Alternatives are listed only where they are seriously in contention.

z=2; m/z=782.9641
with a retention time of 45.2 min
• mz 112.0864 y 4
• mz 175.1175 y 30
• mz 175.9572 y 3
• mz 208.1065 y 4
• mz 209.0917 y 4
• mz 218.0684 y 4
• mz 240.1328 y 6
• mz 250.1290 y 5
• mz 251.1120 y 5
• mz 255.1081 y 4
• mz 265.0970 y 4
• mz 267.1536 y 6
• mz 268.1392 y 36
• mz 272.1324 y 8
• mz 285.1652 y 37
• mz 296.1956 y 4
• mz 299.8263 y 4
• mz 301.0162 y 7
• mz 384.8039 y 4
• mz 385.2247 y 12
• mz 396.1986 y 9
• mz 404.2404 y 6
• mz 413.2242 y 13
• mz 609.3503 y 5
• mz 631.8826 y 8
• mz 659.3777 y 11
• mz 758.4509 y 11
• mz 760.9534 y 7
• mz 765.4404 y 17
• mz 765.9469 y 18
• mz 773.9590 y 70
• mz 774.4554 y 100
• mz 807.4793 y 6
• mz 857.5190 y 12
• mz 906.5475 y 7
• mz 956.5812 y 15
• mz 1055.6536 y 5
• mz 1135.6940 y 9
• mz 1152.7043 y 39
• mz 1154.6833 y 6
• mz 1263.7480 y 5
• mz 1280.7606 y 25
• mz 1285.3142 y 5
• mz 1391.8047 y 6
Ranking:
* QRQPVVVVGTVLNR	almost certain, 99%
Chemical formula: C68H121N23O19
Calculated mass: 1563.9209 Da
Matched intensity: 81%
Cleavages seen: 8 of 13
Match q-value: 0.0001
From protein: Penicillin-binding protein activator LpoB (NITMOv2_3177, A0A0K2GF46)
Location: 73-86
Order not fixed by the main ion series: Q1-R2, G9-N13
Peak identities:
ion	m/z
y1+	175.1175
y6+	659.3777
y7+	758.4509
y8+	857.5190
y9+	956.5812
y10+	1055.6536
y11+	1152.7043
y12+	1280.7606
b2+	285.1652
b3+	413.2242
b5+	609.3503
b7+	807.4793
b7++	404.2404
b8+	906.5475
y2-NH3+	272.1324
y11-NH3+	1135.6940
y12-NH3+	1263.7480
y12-H2O++	631.8826
b2-H2O+	267.1536
b2-NH3+	268.1392
b3-NH3+	396.1986
a3+	385.2247
prec-H2O++	773.9590
prec-NH3++	774.4554
internal-PVV	296.1956
imm(R-NH3)	112.0864

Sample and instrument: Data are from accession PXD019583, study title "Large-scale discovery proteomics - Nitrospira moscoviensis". Source species: Nitrospira moscoviensis. Recorded for this sample: run type: fraction series; strain: M-1; genome: NZ_CP011801.1; material: cells; medium: NOB mineral salts medium with nitrite; setting: membrane bioreactor, steady state; extract: soluble protein fraction, high pH reversed-phase fractionated; fraction: high pH fraction 7. The peptides result from digestion with trypsin. The spectra were recorded on Q Exactive.